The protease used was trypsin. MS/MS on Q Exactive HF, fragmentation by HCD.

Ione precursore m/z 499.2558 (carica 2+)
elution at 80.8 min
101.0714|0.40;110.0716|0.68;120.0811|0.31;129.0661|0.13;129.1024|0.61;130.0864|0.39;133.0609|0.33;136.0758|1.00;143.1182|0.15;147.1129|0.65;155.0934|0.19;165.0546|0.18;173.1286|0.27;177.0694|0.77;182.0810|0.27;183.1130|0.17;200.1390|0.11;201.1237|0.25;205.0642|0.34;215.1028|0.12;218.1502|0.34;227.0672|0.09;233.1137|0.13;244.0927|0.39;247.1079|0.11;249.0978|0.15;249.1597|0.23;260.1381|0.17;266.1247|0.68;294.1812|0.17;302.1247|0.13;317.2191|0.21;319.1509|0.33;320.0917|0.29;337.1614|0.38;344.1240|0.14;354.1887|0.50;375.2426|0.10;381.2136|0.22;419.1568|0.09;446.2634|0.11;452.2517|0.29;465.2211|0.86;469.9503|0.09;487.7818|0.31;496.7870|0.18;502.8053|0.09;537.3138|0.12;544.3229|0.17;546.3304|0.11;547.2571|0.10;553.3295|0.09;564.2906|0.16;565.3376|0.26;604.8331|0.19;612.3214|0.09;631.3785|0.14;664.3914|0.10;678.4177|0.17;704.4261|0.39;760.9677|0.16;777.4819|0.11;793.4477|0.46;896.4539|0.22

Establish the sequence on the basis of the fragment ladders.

Precursor: m/z 499.2558; charge: 2+; neutral mass: 996.497 Da.

The y series is read from the C-terminus and starts from water plus a proton (19.018):
y1 147.1129: +128.0951 = K
y2 294.1812: +147.0683 = F
y3 381.2136: +87.0324 = S
y4 452.2517: +71.0381 = A
y5 565.3376: +113.0859 = L/I
y6 678.4177: +113.0801 = L/I
y7 793.4477: +115.0300 = D
y8 896.4539: +103.0062 = C
Spacing between the final y ion and MH+: 101.05 = T

b ladder, read from the N-terminal end, beginning with a proton (1.007):
b2 205.0642: +204.0569 = maybe C + T, or G + M(+15.99); order not shown
b3 320.0917: +115.0275 = D

Match = TCDLLASFK, mass (calc.) = 996.495 Da. The steps do not tell L from I, so the letters chosen there are not shown by the ladders.

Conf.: near certain
What each peak is: a2 177.0694, y1 147.1129, y1-H2O 129.1024, y7 793.4477, y1-NH3 130.0864, b2 205.0642, immonium F 120.0811, y4 452.2517, b3 320.0917, y5 565.3376, y8 896.4539, y3 381.2136, y6 678.4177, y2 294.1812